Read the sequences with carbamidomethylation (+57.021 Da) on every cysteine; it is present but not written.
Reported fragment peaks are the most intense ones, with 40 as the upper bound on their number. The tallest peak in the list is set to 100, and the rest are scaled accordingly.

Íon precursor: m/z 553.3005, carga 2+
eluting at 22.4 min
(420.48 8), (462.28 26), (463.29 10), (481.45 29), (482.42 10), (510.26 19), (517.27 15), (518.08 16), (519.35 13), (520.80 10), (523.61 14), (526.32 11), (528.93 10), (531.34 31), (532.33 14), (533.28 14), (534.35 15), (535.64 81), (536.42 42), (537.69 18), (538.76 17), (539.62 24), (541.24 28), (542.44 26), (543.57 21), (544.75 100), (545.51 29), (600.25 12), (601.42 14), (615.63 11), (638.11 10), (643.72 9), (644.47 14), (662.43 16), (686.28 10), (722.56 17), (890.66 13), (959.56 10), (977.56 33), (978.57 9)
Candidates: {"KSLDSIPMSK": "99%"}
Mods: none
Precursor neutral mass: 1104.586 Da
Peaks accounted for:
462.28: y4
662.43: y6
890.66: y8
977.56: y9
531.34: b5
644.47: b6
959.56: b9
544.75: prec-H2O^2
463.29: y4 13C
532.33: b5 13C
978.57: y9 13C

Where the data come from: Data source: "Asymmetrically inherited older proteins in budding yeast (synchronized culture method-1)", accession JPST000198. The sample is from Saccharomyces cerevisiae. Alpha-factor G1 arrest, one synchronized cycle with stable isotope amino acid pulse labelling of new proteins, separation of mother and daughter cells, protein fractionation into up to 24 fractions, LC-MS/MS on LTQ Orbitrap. Conditions of this sample: material: daughter cells; treatment: alpha-factor synchronization; time: one cell cycle after G1 release; fraction: fraction 20. Digestion of the proteins employed trypsin. Analysis was carried out on LTQ Orbitrap. Low-resolution MS/MS; allow 0.5 m/z on fragment masses.